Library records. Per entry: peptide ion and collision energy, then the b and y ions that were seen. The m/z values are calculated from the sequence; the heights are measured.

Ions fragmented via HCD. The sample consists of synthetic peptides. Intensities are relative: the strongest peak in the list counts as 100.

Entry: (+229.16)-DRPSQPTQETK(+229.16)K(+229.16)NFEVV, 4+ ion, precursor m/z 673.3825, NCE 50
118.086/12 y1|217.155/8 y2|251.153/19 b2^2|299.679/19 b3^2|343.195/12 b4^2|345.197/100 b1|346.197/10 y3|407.224/19 b5^2
455.751/8 b6^2|501.298/21 b2|506.275/7 b7^2|570.304/13 b8^2|634.825/8 b9^2|685.383/23 b4|813.442/13 b5|1011.542/5 b7
1139.601/3 b8|1268.643/5 b9|1369.691/5 b10

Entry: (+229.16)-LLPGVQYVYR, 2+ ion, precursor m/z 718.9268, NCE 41
175.119/51 y1|338.182/9 y2|343.254/100 b1|437.251/7 y3|456.338/53 b2|600.314/7 y4|610.413/30 b4|709.481/24 b5
728.373/5 y5|827.441/4 y6|837.540/26 b6|884.462/11 y7|981.515/70 y8|1000.603/7 b7|1094.599/20 y9|1099.671/2 b8

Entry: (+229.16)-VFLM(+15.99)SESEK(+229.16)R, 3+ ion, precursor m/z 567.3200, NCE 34
175.119/37 y1|266.692/100 y2^2|329.239/42 b1|331.213/9 y3^2|374.729/94 y4^2|439.251/16 y5^2|476.307/32 b2|482.767/15 y6^2
589.391/44 b3|612.826/5 y8^2|686.361/19 y9^2|748.451/4 y4|763.420/14 b9^2|952.501/3 b6|964.526/4 y6|1168.576/3 b8

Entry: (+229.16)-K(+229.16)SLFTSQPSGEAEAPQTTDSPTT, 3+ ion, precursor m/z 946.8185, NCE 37
120.066/3 y1|221.113/23 y2|294.218/1 b1^2|318.166/87 y3|337.734/2 b2^2|394.276/6 b3^2|467.810/10 b4^2|518.334/14 b5^2
561.850/20 b6^2|587.428/17 b1|621.273/1 y6|625.879/100 b7^2|674.460/9 b2|717.922/22 b9^2|722.320/3 y7|746.432/16 b10^2
787.544/12 b3|810.953/62 b11^2|846.472/37 b12^2|910.993/51 b13^2|934.613/15 b4|946.512/30 b14^2|995.038/1 b15^2|1035.660/11 b5
1059.068/1 b16^2|1122.692/14 b6|1217.629/1 b19^2|1250.751/42 b7|1434.836/2 b9|1491.857/1 b10|1620.900/3 b11|1691.937/1 b12
1820.979/3 b13|1892.017/2 b14

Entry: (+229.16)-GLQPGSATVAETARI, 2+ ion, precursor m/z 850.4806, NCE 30
287.192/11 b1|288.203/2 y2|359.240/2 y3|400.276/33 b2|460.288/19 y4|528.334/100 b3|589.330/2 y5|660.367/5 y6
682.409/3 b5|759.436/3 y7|769.441/6 b6|784.933/20 b14^2|840.478/5 b7|860.484/5 y8|931.521/4 y9|941.525/5 b8
1018.553/2 y10|1040.594/6 b9|1075.574/4 y11|1111.631/3 b10|1172.627/56 y12|1240.673/5 b11|1300.686/8 y13

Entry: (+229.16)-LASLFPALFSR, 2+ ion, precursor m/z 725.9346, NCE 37
175.119/40 y1|262.151/9 y2|343.254/69 b1|409.219/8 y3|414.291/41 b2|419.235/2 y7^2|501.323/44 b3|522.303/5 y4
593.341/4 y5|614.407/62 b4|690.393/46 y6|761.476/100 b5|837.462/31 y7|858.529/3 b6|929.566/40 b7|950.546/17 y8
1037.578/39 y9|1042.650/18 b8|1108.615/76 y10|1189.718/4 b9

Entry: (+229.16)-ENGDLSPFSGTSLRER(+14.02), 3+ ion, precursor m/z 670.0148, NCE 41
189.135/43 y1|237.643/1 y3^2|318.177/6 y2|337.701/3 y5^2|359.213/15 b1|416.735/4 y7^2|460.251/4 y8^2|473.256/8 b2
530.277/11 b3|533.786/2 y9^2|582.312/19 y10^2|625.828/7 y11^2|645.304/100 b4|674.394/3 y5|682.370/17 y12^2|758.388/29 b5
768.394/3 y14^2|775.442/1 y6|825.416/4 y15^2|832.464/4 y7|845.420/35 b6|845.934/2 b14^2|910.455/1 b15^2|919.496/5 y8
1066.564/2 y9|1163.617/3 y10|1176.573/2 b9

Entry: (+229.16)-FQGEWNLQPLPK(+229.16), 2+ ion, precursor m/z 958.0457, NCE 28
376.276/3 y1|377.239/8 b1|473.328/100 y2|505.297/10 b2|562.319/3 b3|586.413/4 y3|683.465/71 y4|691.361/12 b4
811.524/8 y5|877.441/11 b5|924.608/5 y6|991.484/13 b6|1038.651/8 y7|1104.568/19 b7|1224.730/7 y8|1232.626/57 b8
1410.794/3 y10|1442.763/32 b10

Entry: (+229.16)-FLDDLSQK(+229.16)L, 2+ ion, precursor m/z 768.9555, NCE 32
377.239/62 b1|489.360/26 y2|490.323/34 b2|605.350/90 b3|617.418/16 y3|703.408/92 b8^2|704.450/37 y4|720.377/100 b4
817.534/76 y5|833.461/19 b5|920.493/11 b6|932.561/57 y6|1047.588/27 y7|1048.551/15 b7|1160.672/27 y8

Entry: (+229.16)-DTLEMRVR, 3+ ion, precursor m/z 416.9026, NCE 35
175.119/48 y1|215.648/2 y3^2|274.187/10 y2|281.168/100 y4^2|345.197/63 b1|402.231/11 y6^2|430.288/2 y3|446.245/41 b2
452.755/34 y7^2|488.260/12 b6^2|537.794/6 b7^2|559.329/22 b3|561.329/5 y4|688.371/22 b4|690.372/3 y5|819.412/2 b5

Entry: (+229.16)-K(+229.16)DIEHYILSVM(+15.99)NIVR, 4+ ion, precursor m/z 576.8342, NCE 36
175.119/8 y1|274.187/2 y2|351.731/6 b2^2|361.218/19 b5^3|387.271/2 y3|408.273/2 b3^2|415.573/12 b6^3|453.268/5 b7^3
472.794/33 b4^2|501.314/6 y4|541.324/100 b5^2|622.856/33 b6^2|648.350/8 y5|679.398/8 b7^2|702.455/1 b2|735.940/2 b8^2
747.418/4 y6|779.456/1 b9^2|834.450/13 y7|944.582/4 b4|947.534/12 y8|1060.618/3 y9